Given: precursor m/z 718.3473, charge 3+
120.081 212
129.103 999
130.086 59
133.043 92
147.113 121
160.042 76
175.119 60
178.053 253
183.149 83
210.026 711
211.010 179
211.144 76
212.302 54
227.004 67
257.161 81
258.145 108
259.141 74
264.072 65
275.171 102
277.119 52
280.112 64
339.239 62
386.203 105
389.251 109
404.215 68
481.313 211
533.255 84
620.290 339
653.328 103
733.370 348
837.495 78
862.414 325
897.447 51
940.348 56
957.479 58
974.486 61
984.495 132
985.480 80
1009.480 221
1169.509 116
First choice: AAKPLPTTGM(+15.99)C(+57.02)FELSEEQK
Assignment confidence: secure, 99%
Could also be: nothing close
Chemical formula: C92H149N23O32S2
Precursor mass error: +0.9 ppm
Share of listed intensity explained: 62%
Order taken from the database: A1-L5, P6-M10
What each peak is:
120.081 F immonium
129.103 y1-H2O
130.086 y1-NH3
133.043 C(cam) immonium
147.113 y1
183.149 internal-PL-CO
211.144 internal-PL
257.161 y2-H2O
258.145 y2-NH3
275.171 y2
277.119 internal-FE
339.239 internal-KPL
386.203 y3-H2O
404.215 y3
481.313 b5
533.255 y4
620.290 y5
733.370 y6
862.414 y7
1009.480 y8
1169.509 y9

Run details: Proteolysis was carried out with trypsin. Acquired on Q Exactive with HCD.